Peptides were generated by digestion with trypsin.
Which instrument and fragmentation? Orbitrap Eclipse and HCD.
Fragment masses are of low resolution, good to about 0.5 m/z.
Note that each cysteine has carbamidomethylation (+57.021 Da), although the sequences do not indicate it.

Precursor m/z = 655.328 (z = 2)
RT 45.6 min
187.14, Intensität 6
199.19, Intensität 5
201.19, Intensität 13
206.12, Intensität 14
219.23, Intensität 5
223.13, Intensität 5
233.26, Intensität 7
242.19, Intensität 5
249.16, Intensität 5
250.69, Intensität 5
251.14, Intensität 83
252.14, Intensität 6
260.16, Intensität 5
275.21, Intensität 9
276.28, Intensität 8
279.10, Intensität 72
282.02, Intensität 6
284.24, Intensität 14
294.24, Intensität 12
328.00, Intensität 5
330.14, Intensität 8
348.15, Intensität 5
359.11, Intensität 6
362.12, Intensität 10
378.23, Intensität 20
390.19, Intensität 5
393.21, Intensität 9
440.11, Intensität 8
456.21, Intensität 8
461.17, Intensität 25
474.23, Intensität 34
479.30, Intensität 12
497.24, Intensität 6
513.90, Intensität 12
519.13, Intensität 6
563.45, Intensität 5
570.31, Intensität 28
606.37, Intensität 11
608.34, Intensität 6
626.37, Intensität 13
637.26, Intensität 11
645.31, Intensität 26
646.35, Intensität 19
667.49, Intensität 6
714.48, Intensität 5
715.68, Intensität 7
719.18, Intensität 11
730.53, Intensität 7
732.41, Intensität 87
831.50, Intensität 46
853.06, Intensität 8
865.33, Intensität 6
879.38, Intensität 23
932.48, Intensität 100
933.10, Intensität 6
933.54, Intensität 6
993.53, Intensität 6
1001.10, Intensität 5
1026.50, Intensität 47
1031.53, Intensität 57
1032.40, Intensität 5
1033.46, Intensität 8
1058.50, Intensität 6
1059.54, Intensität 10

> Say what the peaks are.
y4 474.23 | y6 645.31 | y7 732.41 | y8 831.50 | y9 932.48 | y10 1031.53 | b2 279.10 | b3 378.23 | b4 479.30 | y3-H2O 359.11 | y4-H2O 456.21 | y5-H2O 570.31 | b4-H2O 461.17 | a2 251.14 | y10 13C 1032.40

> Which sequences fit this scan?
MFVTVSGNPTEK
Probability correct: 99%

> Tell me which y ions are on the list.
y4, y6, y7, y8, y9 and y10.